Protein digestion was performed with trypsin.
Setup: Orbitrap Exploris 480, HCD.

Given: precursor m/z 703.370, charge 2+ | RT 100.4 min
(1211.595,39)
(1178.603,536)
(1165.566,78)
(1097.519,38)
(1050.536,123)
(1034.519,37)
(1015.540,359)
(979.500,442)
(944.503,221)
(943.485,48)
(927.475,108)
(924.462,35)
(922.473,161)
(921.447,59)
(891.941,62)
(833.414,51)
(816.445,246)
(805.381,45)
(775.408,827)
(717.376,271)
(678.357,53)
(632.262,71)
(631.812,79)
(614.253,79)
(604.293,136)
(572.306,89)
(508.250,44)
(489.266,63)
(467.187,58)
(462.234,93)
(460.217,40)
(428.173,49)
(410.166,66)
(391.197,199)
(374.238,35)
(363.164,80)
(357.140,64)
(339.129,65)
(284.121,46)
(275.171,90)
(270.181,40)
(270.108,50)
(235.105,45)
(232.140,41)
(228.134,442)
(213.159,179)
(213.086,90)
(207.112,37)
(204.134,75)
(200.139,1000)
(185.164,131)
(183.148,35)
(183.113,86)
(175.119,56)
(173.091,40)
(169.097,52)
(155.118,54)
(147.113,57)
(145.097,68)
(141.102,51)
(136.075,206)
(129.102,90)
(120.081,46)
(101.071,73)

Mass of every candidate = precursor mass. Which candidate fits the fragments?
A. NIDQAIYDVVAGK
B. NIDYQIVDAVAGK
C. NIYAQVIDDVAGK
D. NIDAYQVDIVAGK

Answer: C, NIYAQVIDDVAGK. Matched b and y fragment ions: 6 for A, 6 for B, 14 for C and 6 for D.

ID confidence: 99%
Labelled peaks: Q immonium = 101.071; y1-H2O = 129.102; Y immonium = 136.075; y1 = 147.113; internal-VI-CO = 185.164; a2 = 200.139; y2 = 204.134; internal-YA-CO = 207.112; internal-VI = 213.159; b2 = 228.134; internal-YA = 235.105; y3 = 275.171; internal-YAQ = 363.164; y4 = 374.238; b3 = 391.197; b4 = 462.234; y5 = 489.266; y6 = 604.293; y7 = 717.376; y8 = 816.445; y9-NH3 = 927.475; y9 = 944.503; y10 = 1015.540; y11 = 1178.603
Likely also present: SGPDAGFPGLFEGR, charge 2, m/z 703.84; its peaks: y1 = 175.119; y2 = 232.140; b4 = 357.140; y4 = 508.250; b7 = 632.262; y6 = 678.357; y7 = 775.408; y8 = 922.473; y9 = 979.500; y10 = 1050.536; y11 = 1165.566